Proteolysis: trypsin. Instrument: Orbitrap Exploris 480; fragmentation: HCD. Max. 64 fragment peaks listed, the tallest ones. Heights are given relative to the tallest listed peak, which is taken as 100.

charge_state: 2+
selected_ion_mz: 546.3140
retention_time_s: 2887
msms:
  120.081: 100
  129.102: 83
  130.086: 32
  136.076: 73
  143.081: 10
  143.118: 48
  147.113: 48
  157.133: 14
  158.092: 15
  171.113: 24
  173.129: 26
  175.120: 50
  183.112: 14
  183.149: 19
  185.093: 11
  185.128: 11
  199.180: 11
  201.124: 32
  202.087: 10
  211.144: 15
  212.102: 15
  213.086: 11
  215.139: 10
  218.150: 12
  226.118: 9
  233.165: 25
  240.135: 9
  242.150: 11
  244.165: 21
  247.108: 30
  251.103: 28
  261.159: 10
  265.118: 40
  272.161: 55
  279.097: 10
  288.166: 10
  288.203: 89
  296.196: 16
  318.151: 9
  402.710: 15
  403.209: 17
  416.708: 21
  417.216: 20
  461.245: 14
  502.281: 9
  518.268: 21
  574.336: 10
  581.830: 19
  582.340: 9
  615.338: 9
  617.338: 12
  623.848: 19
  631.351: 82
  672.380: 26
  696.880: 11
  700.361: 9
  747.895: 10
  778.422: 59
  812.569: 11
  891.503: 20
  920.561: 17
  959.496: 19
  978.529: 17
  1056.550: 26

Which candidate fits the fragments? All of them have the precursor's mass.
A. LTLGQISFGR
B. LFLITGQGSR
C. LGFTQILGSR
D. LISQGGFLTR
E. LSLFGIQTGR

Select E (LSLFGIQTGR). b and y ions matched to peaks: 3 for A, 3 for B, 3 for C, 3 for D and 8 for E.

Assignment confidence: high, 99%
Matched peaks: 175.120 is y1 | 461.245 is y4 | 574.336 is y5 | 631.351 is y6 | 778.422 is y7 | 891.503 is y8 | 978.529 is y9 | 201.124 is b2 | 158.092 is y1-NH3 | 183.112 is b2-H2O | 296.196 is b3-H2O | 173.129 is a2 | 120.081 is F immonium